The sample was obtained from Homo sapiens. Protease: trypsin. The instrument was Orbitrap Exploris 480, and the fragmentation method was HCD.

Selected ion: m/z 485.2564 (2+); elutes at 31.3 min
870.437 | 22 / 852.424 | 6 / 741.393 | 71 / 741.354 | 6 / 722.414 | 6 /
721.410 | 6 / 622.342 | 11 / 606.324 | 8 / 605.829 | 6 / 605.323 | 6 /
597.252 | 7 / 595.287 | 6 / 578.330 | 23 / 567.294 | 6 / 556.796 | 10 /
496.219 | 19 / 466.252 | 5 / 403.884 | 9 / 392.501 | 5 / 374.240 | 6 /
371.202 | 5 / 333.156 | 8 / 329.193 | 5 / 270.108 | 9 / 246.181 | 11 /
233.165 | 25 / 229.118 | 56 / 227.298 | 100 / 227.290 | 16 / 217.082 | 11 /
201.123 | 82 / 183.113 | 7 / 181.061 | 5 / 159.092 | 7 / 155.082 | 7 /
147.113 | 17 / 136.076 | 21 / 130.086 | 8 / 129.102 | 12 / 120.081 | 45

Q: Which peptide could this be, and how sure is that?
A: VEYGFQVK
Estimated probability: 0.99

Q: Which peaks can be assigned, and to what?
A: 147.113: y1; 246.181: y2; 374.240: y3; 578.330: y5; 741.393: y6; 371.202: y6^2+; 870.437: y7; 229.118: b2; 129.102: y1-H2O; 130.086: y1-NH3; 852.424: y7-H2O; 201.123: a2; 333.156: int GFQ; 496.219: int YGFQ; 120.081: immonium F; 136.076: immonium Y

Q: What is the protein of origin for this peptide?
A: Complement C4-A (C4A, P0C0L4), residues 1623 to 1630; it is shared, with other genes numbering 1.

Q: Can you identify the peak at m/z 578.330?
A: m/z 578.330 is labelled y5, which refers to the last 5 residues (GFQVK), charge 1+.